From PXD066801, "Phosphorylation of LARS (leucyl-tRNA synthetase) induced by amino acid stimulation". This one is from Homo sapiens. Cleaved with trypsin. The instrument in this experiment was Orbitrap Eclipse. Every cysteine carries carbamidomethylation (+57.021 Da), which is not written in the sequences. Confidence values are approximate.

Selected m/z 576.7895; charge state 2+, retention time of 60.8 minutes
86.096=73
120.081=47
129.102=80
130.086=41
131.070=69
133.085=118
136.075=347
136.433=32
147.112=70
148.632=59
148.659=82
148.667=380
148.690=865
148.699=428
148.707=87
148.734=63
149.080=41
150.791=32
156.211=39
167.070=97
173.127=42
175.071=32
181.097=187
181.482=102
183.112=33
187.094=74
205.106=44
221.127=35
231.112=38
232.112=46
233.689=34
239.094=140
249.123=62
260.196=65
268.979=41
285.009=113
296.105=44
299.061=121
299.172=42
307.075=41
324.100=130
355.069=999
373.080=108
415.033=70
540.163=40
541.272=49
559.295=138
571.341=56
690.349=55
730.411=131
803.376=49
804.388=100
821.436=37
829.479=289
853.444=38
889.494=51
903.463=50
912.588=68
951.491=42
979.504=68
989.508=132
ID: YCVDQNLLK (0.99)
Modified residues: only the fixed ones
Precursor error: -0.0 ppm
Cleavages seen: 5 of 8
Order not fixed by the main ion series: D4-L7
Peak assignments:
86.096 imm L/I
129.102 y1-H2O
130.086 y1-NH3
136.075 imm Y
147.112 y1
260.196 y2
296.105 a2
324.100 b2
730.411 y6
829.479 y7
989.508 y8